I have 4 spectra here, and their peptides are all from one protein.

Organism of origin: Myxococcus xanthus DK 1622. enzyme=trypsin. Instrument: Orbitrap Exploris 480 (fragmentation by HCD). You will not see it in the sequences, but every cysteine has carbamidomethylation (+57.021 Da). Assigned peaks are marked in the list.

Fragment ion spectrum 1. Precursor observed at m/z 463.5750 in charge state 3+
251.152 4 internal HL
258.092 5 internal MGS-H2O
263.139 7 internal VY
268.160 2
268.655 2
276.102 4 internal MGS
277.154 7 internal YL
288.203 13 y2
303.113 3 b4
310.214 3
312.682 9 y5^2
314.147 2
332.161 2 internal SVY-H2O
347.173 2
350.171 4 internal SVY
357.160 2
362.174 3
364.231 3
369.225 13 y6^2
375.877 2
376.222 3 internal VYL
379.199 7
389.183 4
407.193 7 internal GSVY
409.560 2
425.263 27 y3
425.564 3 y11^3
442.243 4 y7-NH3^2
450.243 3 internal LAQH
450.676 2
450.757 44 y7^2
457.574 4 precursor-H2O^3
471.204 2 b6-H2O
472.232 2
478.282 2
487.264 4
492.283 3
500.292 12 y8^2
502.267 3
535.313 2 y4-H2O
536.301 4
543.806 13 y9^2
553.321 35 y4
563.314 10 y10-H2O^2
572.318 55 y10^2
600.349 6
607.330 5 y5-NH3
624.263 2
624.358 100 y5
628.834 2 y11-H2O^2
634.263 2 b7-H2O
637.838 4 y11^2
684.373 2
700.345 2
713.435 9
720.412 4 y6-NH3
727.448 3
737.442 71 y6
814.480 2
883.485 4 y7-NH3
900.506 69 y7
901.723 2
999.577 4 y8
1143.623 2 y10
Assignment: GGMGSVYLAQHLR
Confidence: 99%

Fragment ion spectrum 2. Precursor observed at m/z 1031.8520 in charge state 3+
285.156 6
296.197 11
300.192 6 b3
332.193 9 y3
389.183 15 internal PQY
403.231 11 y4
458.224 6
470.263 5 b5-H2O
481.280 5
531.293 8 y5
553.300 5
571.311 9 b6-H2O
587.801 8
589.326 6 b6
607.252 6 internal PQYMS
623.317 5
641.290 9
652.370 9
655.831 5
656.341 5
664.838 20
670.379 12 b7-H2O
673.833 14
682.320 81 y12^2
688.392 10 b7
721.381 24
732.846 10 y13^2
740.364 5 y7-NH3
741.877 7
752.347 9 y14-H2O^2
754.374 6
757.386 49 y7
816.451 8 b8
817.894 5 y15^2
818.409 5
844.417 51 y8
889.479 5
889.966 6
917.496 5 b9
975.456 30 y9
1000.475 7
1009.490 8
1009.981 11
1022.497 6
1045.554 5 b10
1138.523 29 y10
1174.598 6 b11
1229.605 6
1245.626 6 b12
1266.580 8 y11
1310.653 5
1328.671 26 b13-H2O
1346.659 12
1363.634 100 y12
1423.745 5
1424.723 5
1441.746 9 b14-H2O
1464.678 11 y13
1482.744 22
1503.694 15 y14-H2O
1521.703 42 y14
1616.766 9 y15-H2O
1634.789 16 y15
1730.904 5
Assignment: VLSSTTVQTQEATIIGTPQYMSPEQAQGK
Confidence: 99%

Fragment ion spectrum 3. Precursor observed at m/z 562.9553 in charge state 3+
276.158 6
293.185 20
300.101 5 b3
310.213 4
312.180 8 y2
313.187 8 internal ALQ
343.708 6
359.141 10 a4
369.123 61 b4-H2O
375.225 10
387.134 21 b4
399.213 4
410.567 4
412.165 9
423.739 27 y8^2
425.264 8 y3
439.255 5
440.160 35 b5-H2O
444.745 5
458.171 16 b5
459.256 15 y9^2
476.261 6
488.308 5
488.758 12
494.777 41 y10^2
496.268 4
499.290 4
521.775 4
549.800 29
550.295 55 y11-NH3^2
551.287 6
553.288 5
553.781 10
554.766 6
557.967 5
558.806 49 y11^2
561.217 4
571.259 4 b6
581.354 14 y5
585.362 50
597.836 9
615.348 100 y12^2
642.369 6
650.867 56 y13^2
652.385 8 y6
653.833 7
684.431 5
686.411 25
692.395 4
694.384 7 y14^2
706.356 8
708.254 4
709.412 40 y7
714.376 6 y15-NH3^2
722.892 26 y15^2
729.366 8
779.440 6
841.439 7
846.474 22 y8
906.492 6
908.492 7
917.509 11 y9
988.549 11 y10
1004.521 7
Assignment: [Gln->pyro-Glu]-QMGSALQAAHGAGVIHR
Confidence: 99%

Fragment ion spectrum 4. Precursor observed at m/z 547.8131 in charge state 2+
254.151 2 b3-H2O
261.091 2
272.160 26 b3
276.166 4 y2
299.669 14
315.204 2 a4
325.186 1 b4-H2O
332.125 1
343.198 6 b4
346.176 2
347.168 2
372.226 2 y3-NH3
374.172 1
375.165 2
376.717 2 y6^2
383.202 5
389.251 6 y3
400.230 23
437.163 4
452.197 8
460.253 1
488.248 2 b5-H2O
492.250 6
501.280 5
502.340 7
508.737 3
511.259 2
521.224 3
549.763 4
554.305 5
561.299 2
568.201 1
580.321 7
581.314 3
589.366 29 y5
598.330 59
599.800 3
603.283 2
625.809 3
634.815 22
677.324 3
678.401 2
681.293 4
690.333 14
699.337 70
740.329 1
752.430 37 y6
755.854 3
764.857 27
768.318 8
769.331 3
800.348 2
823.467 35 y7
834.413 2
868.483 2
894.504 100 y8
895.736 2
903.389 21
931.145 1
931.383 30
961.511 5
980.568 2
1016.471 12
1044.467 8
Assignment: SIAAYSLLTR
Confidence: 99%

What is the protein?
Serine/threonine protein kinase (MXAN_6183, Q1CZ59).

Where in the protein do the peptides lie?
GGMGSVYLAQHLR (28-40), QMGSALQAAHGAGVIHR (126-142), VLSSTTVQTQEATIIGTPQYMSPEQAQGK (174-202), SIAAYSLLTR (625-634).

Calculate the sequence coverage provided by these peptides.
69 of the 671 residues, or 10%.